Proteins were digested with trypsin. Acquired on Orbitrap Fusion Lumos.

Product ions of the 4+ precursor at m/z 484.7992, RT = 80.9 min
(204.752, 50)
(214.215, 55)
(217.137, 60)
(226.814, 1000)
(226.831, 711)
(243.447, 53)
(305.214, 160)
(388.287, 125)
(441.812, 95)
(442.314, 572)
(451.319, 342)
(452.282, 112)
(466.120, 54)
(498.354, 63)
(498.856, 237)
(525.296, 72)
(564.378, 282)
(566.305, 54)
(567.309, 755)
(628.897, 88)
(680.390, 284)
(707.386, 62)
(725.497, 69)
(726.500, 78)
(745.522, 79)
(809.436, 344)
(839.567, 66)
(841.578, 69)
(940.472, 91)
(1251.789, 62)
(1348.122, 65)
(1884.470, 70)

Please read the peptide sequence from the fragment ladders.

For precursor m/z 484.7992 and charge 4+: neutral mass 1935.168 Da.

b ladder (N-terminus first), start = proton (1.007):
b1 452.282: +451.275 = F with the terminal +304.21
b2 567.309: +115.027 = D
b3 680.390: +113.081 = L/I
b4 809.436: +129.046 = E
b5 940.472: +131.036 = M
Between the last b ion and the whole peptide (MH+ - H2O): 977.69 = an unread stretch

That gives [+304.2071]-FDLEM[gap 977.69]; these steps do not settle the rest. I and L are not distinguished.

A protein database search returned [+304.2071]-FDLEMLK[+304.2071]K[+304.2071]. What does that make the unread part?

977.69 = LK[+304.2071]K[+304.2071] (calculated 977.688)
Peptide mass: 1935.168 Da (calculated).

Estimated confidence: 0.99
Peak annotations:
y1: 451.319
y2++: 442.314
y3++: 498.856
y4++: 564.378
y5++: 628.897
b1: 452.282
b2: 567.309
b3: 680.390
b4: 809.436
b5: 940.472
tag ion: 305.214